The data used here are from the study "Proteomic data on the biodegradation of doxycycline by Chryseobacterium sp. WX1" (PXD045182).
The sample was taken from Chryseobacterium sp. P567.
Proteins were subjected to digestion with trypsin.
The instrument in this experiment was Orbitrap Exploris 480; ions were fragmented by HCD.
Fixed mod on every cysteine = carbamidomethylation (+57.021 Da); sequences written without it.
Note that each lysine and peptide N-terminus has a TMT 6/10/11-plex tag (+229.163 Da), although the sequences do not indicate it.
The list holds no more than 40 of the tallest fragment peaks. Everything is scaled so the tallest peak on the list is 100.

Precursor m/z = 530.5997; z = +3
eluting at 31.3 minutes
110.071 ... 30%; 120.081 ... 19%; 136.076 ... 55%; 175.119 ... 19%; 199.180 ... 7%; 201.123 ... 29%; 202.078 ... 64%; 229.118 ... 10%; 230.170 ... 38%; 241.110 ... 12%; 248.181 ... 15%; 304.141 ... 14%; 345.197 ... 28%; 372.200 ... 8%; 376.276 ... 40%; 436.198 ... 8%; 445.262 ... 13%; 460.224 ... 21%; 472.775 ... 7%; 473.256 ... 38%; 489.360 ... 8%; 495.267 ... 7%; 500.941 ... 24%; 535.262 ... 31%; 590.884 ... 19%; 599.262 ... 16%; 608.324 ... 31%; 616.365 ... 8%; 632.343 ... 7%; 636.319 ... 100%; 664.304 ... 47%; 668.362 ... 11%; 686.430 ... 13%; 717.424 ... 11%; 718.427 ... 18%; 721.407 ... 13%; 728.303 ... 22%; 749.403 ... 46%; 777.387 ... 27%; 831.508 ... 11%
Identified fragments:
b4: 636.319
imm. Y: 136.076
y5-64: 664.304
b5: 749.403
intact tag: 230.170
b3: 473.256
y4-64: 535.262
a4: 608.324
b1: 345.197
y6-64: 777.387
y5: 728.303
y1: 175.119
y4: 599.262
y2-18: 304.141
a3: 445.262
a5: 721.407
y3: 436.198
y3-64: 372.200
Possible identities: {"N[+0.9840]GAYLLEYNM[+15.9949]R": "very high, 99%"}
PTMs: deamidation on N1 and oxidation on M10
Elemental formula: C67[13C]4H109N16[15N]O22S
Bonds covered: 8 of 10
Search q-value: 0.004
Protein: Phosphoribosylamine--glycine ligase (purD, A0A4U8VSZ9)
Position in protein: 275-285
Neutral mass: 1588.777 Da